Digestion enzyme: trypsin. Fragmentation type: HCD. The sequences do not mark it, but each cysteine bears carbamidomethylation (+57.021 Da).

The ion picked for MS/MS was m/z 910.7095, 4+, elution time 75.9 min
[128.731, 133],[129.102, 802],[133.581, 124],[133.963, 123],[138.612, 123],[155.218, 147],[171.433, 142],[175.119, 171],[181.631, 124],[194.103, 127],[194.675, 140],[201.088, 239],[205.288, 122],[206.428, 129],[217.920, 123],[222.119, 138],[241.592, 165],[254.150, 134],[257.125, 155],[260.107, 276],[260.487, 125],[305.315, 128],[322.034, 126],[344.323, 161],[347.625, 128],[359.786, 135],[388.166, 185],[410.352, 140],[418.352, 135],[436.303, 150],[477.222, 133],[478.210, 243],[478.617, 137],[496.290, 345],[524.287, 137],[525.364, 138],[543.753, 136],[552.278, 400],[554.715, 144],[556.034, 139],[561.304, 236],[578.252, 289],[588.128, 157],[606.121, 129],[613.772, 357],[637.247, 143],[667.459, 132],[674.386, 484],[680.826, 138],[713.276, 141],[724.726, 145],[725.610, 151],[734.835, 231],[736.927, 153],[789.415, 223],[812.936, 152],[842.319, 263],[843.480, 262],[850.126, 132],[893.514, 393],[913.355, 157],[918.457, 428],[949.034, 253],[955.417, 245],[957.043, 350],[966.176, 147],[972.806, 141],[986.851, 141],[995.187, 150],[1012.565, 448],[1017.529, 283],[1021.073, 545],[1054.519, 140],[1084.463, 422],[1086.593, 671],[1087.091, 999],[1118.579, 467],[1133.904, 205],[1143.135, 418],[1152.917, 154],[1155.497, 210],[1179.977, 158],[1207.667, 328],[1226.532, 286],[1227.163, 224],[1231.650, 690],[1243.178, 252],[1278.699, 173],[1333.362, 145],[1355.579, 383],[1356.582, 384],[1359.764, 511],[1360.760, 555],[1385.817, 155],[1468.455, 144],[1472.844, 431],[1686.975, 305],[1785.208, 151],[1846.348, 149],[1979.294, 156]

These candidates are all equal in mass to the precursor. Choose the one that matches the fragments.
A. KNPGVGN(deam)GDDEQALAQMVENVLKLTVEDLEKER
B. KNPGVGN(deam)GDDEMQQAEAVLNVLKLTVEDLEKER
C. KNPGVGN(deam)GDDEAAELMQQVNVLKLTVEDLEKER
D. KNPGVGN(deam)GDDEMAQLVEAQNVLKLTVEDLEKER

KNPGVGN(deam)GDDEAAELMQQVNVLKLTVEDLEKER, choice C. b and y ions with a match: 18 for A, 17 for B, 30 for C and 17 for D.

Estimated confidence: 95%
Marked peaks:
1087.091  y18(2+)+i
1231.650  y10
1086.593  y18(2+)
1360.760  y11+i
1021.073  y17(2+)
1359.764  y11
674.386  y5
1118.579  y9
1012.565  y17-NH3(2+)
1472.844  y12
918.457  y7
1084.463  b11
1143.135  y19(2+)
1356.582  b14+i
1355.579  b14
613.772  b13(2+)
957.043  y16(2+)
496.290  b5
1207.667  y20(2+)
578.252  b12(2+)
1226.532  b13
1017.529  y8
260.107  int MQ
843.480  y14(2+)
1243.178  y21(2+)
955.417  b10
478.210  b10(2+)
201.088  int EA
561.304  y4
734.835  b15(2+)
789.415  y6
1155.497  b12
388.166  int MQQ
1278.699  y22(2+)
175.119  y1
257.125  int QQ
736.927  y12(2+)
724.726  y18(3+)
254.150  int PGV